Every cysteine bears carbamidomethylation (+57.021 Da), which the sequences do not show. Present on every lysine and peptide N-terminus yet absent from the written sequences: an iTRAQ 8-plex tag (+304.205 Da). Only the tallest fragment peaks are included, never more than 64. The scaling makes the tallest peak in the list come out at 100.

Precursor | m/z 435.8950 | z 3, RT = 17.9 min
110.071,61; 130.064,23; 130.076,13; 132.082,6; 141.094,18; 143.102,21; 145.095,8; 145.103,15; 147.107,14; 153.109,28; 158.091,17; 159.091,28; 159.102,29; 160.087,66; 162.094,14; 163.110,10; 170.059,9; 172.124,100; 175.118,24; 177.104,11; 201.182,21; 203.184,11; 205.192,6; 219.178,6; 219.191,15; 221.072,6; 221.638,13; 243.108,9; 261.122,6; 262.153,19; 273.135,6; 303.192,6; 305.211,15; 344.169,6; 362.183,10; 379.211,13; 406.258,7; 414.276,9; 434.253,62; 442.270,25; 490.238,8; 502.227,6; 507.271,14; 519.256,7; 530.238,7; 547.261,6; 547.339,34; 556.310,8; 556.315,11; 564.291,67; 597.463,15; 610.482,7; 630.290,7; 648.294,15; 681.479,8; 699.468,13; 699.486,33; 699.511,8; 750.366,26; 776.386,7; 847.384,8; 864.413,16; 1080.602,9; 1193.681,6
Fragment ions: 564.291 = y5, 110.071 = immonium H, 159.091 = immonium W, 750.366 = y6, 442.270 = b1, 175.118 = y1, 158.091 = y1-NH3, 864.413 = y7, 305.211 = cleaved tag, 507.271 = y4, 221.638 = b1(2+), 379.211 = y3, 556.315 = b2, 362.183 = y3-NH3, 243.108 = internal GQG, 414.276 = a1, 490.238 = y4-NH3, 847.384 = y7-NH3, 547.261 = y5-NH3
Hits:
1) HNWGQGFR (99%)
Modified residues: only the fixed ones; Chemical formula: C52[13C]7H84N19[15N]O14; Calculated mass: 1304.6681 Da; Precursor mass error: -3.8 ppm; Explained intensity: 34%; Organism: Mus musculus; Precursor neutral mass: 1304.663 Da

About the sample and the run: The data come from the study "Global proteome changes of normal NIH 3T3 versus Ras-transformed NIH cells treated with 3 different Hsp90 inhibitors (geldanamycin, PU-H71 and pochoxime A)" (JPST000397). The specimen is from Mus musculus. Sample conditions: material: cultured fibroblast cells; time: 24 h treatment; medium: DMEM with 10% fetal bovine serum; mixed in run: normal NIH-3T3 and Ras-transformed NIH-3T3 cells treated with vehicle (DMSO), geldanamycin, PU-H71 or pochoxime A. Cleaved with trypsin. Measured on TripleTOF 5600.